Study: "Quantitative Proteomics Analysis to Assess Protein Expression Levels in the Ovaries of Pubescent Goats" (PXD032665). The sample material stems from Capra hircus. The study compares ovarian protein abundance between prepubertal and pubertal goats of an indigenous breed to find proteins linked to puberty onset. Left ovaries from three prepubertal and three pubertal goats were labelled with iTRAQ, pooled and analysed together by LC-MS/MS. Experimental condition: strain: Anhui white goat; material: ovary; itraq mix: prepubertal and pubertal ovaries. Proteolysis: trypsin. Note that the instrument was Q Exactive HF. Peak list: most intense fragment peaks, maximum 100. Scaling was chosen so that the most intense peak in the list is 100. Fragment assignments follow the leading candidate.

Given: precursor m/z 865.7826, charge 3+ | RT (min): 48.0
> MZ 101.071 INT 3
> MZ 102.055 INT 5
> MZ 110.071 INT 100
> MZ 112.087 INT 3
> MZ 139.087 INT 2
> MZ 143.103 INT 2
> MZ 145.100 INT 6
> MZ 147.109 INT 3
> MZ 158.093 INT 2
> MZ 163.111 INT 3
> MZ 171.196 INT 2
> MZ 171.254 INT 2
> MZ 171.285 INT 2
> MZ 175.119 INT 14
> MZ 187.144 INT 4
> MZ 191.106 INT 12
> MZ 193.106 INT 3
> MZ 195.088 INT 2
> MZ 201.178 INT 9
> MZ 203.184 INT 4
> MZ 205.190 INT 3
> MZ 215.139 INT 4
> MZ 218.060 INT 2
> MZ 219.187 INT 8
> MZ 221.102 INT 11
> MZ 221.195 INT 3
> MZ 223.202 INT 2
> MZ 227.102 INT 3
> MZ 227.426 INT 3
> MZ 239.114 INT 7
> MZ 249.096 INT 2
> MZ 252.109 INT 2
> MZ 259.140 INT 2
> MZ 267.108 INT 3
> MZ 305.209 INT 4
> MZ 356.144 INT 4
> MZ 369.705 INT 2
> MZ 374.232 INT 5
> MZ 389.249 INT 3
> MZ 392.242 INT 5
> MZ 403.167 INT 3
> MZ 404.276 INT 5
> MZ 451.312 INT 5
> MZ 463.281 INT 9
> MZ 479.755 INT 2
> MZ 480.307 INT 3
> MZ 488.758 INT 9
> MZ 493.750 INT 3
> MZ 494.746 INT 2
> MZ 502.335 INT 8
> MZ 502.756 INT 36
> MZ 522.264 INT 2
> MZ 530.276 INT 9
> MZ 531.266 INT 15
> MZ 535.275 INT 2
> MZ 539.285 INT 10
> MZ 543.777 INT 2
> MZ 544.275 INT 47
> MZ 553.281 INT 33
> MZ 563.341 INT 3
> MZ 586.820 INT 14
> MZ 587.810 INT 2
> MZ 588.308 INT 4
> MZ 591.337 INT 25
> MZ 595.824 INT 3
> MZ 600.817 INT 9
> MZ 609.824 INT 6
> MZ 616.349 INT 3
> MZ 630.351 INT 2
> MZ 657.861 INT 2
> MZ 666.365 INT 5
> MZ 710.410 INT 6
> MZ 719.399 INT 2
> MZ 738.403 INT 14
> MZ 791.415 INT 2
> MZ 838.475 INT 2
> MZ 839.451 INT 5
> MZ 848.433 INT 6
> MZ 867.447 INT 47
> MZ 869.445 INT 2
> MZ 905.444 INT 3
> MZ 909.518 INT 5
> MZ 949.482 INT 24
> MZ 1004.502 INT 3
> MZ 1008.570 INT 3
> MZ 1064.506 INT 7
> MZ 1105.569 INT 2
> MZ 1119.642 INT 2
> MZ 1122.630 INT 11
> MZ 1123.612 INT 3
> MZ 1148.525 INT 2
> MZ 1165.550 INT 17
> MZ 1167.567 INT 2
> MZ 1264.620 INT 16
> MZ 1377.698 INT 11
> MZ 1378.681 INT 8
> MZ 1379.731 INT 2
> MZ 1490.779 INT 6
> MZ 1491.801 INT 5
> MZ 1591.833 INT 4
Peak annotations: H immonium 110.071, b5 867.447, b7-H2O^2+ 544.275, b6^2+ 502.756, b7^2+ 553.281, b3 591.337, y8 949.482, y10 1165.550, y11 1264.620, b4 738.403, y1 175.119, internal-HT-H2O 221.102, y12 1377.698, b8-H2O^2+ 600.817, b2 463.281, y4 502.335, y9 1064.506, internal-HT 239.114, b8^2+ 609.824, y13 1490.779, y7 848.433, a4 710.410, b1 392.242, b9^2+ 666.365, E immonium 102.055, a5 839.451, internal-TL-CO 187.144, y14 1591.833, internal-TL 215.139, internal-EH 267.108, a3 563.341, Q immonium 101.071, b6 1004.502, y3 389.249, b6-H2O^2+ 493.750, internal-C[Carbamidomethyl]EI 403.167, R-NH3 immonium 112.087, y6 791.415, internal-EH-H2O 249.096, y10-NH3 1148.525, internal-GC[Carbamidomethyl] 218.060, b9-NH3^2+ 657.861, b7 1105.569, y2-NH3 259.140, y1-NH3 158.093
Hits:
* [iTRAQ8plex]-SAQFEHTLLVTDTGC[Carbamidomethyl]EILTR	99%
PTMs: an iTRAQ 8-plex tag on the N-terminus and carbamidomethylation on C15 | Molecular formula: C105[13C]7H183N30[15N]O37S | Calculated monoisotopic mass: 2594.3317 Da | Intensity explained: 69% | Precursor neutral mass: 2594.326 Da